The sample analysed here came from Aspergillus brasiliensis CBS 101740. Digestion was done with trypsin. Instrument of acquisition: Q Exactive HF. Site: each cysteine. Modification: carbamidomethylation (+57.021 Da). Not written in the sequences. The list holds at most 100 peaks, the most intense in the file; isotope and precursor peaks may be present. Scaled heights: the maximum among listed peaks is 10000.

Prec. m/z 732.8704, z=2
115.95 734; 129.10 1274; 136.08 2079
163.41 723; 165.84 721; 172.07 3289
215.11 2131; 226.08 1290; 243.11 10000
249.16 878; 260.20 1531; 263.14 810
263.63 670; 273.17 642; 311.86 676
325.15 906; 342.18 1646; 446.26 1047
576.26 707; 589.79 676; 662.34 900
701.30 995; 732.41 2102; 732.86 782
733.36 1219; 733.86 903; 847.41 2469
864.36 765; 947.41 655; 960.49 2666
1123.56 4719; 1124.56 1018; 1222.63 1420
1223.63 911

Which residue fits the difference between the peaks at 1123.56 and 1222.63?
The two peaks differ by 99.07; this matches valine (V), residue mass 99.07.

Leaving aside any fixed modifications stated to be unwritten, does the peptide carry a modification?
Negative.

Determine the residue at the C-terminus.
Lysine, i.e. K.

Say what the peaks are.
  129.10 y_1-H2O
  136.08 imm. Y
  172.07 b_2
  215.11 a_3
  226.08 b_3-NH3
  243.11 b_3
  260.20 y_2
  325.15 b_4-NH3
  342.18 b_4
  446.26 y_4
  662.34 y_6
  847.41 y_8
  960.49 y_9
  1123.56 y_10
  1124.56 y_10 13C
  1222.63 y_11
  1223.63 y_11 13C

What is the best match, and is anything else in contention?
NGAVYINASEADIK
Confidence in the match: high

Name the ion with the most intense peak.
The identity of the m/z 243.11 peak is b_3: the first 3 residues (NGA), charge 1+.

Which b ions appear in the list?
b2, b3 and b4.

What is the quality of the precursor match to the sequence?
Calculation gives m/z 732.8701, hence an error of +0.4 ppm.

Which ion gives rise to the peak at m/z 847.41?
That peak, m/z 847.41, is y_8: the last 8 residues (NASEADIK), charge 1+.